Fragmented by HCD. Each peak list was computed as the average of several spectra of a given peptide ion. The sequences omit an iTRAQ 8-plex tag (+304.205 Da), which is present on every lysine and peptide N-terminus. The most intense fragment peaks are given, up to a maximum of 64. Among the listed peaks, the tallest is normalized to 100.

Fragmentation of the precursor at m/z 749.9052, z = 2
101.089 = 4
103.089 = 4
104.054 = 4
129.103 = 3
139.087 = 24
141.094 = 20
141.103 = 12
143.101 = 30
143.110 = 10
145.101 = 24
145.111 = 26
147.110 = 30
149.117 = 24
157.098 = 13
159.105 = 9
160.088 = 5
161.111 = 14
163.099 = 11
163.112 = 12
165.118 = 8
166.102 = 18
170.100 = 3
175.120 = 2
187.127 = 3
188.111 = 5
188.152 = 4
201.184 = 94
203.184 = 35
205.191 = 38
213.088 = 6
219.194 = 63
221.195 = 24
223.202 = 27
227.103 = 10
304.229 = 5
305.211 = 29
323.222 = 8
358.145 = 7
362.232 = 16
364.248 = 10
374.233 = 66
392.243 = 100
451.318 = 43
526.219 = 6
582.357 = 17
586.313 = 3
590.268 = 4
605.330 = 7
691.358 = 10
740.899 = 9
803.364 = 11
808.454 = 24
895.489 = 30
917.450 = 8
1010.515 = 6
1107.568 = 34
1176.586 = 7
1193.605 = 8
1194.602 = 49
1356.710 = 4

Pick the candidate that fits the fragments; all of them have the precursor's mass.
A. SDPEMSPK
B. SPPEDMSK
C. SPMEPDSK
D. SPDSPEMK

D fits best.

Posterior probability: 0.99
Assignments: 451.32 [y1], 582.36 [y2], 808.45 [y4], 895.49 [y5], 1010.52 [y6], 1107.57 [y7], 392.24 [b1], 691.36 [b4], 917.45 [b6], 586.31 [b3-H2O], 364.25 [a1], 740.90 [p-H2O++], 358.15 [PEM internal], 526.22 [PDSPE internal], 104.05 [immonium M], 305.21 [whole tag]